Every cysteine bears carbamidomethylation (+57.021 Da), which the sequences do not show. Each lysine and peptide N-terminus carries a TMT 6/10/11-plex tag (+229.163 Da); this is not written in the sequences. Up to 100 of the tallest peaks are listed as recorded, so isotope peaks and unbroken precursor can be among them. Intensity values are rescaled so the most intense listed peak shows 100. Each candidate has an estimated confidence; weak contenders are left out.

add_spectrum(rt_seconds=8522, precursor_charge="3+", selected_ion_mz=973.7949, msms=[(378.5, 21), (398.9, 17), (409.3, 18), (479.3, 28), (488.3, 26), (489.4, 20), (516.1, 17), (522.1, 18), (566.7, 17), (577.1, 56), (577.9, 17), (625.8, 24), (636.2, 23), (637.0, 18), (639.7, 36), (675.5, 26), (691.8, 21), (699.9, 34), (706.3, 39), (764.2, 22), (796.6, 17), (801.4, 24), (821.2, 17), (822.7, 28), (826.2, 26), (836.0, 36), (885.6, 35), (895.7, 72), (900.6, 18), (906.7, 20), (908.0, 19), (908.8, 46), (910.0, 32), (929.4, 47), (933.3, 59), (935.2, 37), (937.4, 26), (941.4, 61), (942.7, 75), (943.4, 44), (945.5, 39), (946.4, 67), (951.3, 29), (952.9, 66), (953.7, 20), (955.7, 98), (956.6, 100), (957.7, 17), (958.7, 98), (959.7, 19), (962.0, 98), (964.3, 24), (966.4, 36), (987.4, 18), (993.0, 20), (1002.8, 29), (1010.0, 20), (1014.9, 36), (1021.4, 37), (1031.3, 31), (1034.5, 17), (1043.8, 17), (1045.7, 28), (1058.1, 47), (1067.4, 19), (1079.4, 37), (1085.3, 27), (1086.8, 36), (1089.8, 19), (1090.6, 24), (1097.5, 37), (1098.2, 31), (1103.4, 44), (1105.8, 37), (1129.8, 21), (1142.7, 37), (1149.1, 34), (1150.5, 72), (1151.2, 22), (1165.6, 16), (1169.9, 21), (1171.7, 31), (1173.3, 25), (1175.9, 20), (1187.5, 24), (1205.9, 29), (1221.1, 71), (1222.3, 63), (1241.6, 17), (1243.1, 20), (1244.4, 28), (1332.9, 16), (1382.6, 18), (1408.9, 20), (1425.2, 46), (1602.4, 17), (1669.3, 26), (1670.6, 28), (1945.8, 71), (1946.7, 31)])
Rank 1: FYFNGEYAGFDEM[+15.9949]QPTAESGGK
Assignment confidence: 99%
Modifications: oxidation on M13; Intensity explained: 17%; Bonds covered: 12 of 21; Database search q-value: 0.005; Species: Mus musculus; Precursor neutral mass: 2918.363 Da; Order taken from the database: F1-N4, A8-G9, F10-E12, T16-A17, S19-G20, G21-K22
Annotated peaks:
b7 1150.5
y4 577.1
b13^2 908.8
y9 1103.4
y5 706.3
b15^2 1021.4
y15^2 885.6
y17^2 1031.3
b18^2 1171.7
b20^2 1244.4
b12-H2O^2 826.2
y8^2 488.3
b4 801.4
y10^2 625.8
b6 987.4
b2-H2O 522.1
y4 13C 577.9
y13^2 821.2

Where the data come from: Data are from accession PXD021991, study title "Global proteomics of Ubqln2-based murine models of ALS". Organisms in this study: Homo sapiens and Mus musculus. The sample: material: hippocampus; tmt channels: Ubqln2 knockout and wild type littermates mixed; method: TMT10-plex SPS-MS3, Orbitrap Fusion; fraction: 8. Proteins were subjected to digestion with trypsin. Fragmentation = CID. Fragment tolerance: 0.5 m/z.